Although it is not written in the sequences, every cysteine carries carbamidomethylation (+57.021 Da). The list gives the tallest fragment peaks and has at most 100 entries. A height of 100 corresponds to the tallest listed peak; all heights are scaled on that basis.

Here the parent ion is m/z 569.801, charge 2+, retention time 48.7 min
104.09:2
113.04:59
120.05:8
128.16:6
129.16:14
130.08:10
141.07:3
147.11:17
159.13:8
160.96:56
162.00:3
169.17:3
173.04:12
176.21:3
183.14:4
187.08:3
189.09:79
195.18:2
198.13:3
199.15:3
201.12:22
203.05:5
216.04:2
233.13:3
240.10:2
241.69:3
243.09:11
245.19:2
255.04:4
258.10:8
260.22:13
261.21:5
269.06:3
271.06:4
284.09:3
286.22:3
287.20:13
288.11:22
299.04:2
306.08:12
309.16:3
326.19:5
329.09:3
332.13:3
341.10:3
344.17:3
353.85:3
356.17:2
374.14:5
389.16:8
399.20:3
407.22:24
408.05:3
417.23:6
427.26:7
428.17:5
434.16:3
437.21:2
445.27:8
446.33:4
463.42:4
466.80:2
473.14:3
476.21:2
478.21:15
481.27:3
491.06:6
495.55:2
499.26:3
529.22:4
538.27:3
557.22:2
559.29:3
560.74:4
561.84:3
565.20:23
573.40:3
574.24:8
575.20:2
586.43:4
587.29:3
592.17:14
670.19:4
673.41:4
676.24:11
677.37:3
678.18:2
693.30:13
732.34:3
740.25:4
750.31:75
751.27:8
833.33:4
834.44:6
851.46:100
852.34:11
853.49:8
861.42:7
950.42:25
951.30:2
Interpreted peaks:
  851.46 y8
  189.09 b2
  750.31 y7
  160.96 a2
  950.42 y9
  407.22 y3
  565.20 y5
  288.11 b3
  147.11 y1
  478.21 y4
  129.16 y1-H2O
  693.30 y6
  260.22 y2
  243.09 y2-NH3
  852.34 y8 M+1
  676.24 y6-NH3
  389.16 b4
  751.27 y7 M+1
  574.24 b6
  120.05 F immonium
  861.42 b9-H2O
  834.44 y8-NH3
  408.05 y3 M+1
  677.37 y6-NH3 M+1
  951.30 y9 M+1
  104.09 M immonium
  557.22 b6-NH3
  575.20 b6 M+1
Candidate peptides:
  GMVTGQSAFIK: 0.99
Modifications: none | Calculated monoisotopic mass: 1137.5852 Da | Matched intensity: 60% | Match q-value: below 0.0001 | Protein: Putative tail sheath protein (SPN3US_0256, G5DEZ9) | Protein positions: 478-488 | Species: Salmonella phage

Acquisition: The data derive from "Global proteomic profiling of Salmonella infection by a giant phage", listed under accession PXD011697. Sample origin: Salmonella phage SPN3US. Experimental condition: material: cells; medium: M9CA medium with glucose. The protease here was trypsin. The instrument was Orbitrap Fusion Lumos. Fragment masses are of low resolution, good to about 0.5 m/z.